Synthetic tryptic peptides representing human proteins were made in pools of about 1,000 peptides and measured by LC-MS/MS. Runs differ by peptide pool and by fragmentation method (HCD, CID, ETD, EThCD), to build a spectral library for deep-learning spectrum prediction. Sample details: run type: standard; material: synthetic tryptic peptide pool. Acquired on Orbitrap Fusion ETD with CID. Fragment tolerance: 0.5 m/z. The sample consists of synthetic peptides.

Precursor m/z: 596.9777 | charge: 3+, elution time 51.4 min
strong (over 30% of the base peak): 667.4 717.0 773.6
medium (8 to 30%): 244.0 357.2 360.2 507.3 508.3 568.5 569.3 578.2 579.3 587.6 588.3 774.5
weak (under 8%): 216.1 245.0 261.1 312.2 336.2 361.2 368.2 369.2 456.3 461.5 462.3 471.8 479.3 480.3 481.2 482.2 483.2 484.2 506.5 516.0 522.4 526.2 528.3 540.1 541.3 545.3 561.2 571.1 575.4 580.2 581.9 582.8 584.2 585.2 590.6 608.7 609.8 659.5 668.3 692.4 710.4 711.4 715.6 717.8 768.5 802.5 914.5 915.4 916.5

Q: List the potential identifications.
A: GWIVDYIHIFGQGQR
Estimated confidence: 99%
Runners-up: nothing close

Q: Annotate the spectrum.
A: 216.1 -> a2+ | 244.0 -> b2+ | 357.2 -> b3+ | 360.2 -> y3+ | 361.2 -> y3+ M+1 | 456.3 -> b4+ | 545.3 -> y5+ | 578.2 -> y14+++ | 609.8 -> y10++ | 667.4 -> y11++ | 692.4 -> y6+ | 717.0 -> y12++ | 773.6 -> y13++

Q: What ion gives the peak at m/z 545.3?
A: m/z 545.3 is labelled y5+, which refers to the last 5 residues (GQGQR), charge 1+.

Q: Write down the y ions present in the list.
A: y3, y5, y6, y10, y11, y12, y13 and y14.

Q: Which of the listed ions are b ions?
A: b2, b3 and b4.